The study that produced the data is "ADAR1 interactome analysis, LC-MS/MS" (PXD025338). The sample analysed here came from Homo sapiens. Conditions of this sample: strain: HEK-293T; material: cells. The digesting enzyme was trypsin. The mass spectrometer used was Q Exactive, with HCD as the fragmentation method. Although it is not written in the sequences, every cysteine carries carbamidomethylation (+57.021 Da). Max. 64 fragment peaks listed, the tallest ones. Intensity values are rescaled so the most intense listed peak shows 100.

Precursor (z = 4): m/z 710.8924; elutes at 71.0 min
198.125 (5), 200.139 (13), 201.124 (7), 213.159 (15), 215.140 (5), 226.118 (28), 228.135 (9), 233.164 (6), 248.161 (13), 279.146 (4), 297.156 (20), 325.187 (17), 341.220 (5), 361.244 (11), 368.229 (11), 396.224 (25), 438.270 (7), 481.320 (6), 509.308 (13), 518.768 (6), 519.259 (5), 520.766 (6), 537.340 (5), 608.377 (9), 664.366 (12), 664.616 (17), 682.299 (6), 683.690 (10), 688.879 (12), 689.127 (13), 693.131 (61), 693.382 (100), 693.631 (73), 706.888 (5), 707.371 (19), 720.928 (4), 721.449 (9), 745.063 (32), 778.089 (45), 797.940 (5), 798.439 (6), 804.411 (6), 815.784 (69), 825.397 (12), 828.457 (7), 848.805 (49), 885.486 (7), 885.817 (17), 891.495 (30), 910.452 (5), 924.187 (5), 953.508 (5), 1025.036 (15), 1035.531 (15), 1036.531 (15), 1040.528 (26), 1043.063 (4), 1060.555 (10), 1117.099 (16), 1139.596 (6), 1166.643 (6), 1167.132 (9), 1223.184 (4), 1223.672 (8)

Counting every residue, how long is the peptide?
Number of residues: 26.

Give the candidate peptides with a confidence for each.
APQVLVLAPTRELANQVSKDFSDITK, secure, 99%

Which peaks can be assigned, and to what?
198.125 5 int. PQ-CO
200.139 13 int. QV-CO
201.124 7 ?
213.159 15 int. VL
215.140 5 int. IT
226.118 28 int. PQ
228.135 9 int. QV
233.164 6 ?
248.161 13 y2+
279.146 4 b3-H2O+
297.156 20 b3+
325.187 17 int. PQV
341.220 5 int. QVL
361.244 11 y3+
368.229 11 a4+
396.224 25 b4+
438.270 7 int. PQVL
481.320 6 ?
509.308 13 b5+
518.768 6 ?
519.259 5 ?
520.766 6 y9++
537.340 5 int. PQVLV
608.377 9 b6+
664.366 12 ?
664.616 17 ?
682.299 6 ?
683.690 10 y18+++
688.879 12 ?
689.127 13 ?
693.131 61 y25++++
693.382 100 y25++++ 13C
693.631 73 y25++++ 13C2
706.888 5 ?
707.371 19 y19+++
720.928 4 ?
721.449 9 ?
745.063 32 y20+++
778.089 45 y21+++
797.940 5 ?
798.439 6 ?
804.411 6 ?
815.784 69 y22+++
825.397 12 y7+
828.457 7 ?
848.805 49 y23+++
885.486 7 ?
885.817 17 ?
891.495 30 y24+++
910.452 5 ?
924.187 5 ?
953.508 5 ?
1025.036 15 y18++
1035.531 15 ?
1036.531 15 ?
1040.528 26 y9+
1043.063 4 ?
1060.555 10 y19++
1117.099 16 y20++
1139.596 6 y10+
1166.643 6 y21++
1167.132 9 ?
1223.184 4 y22++
1223.672 8 ?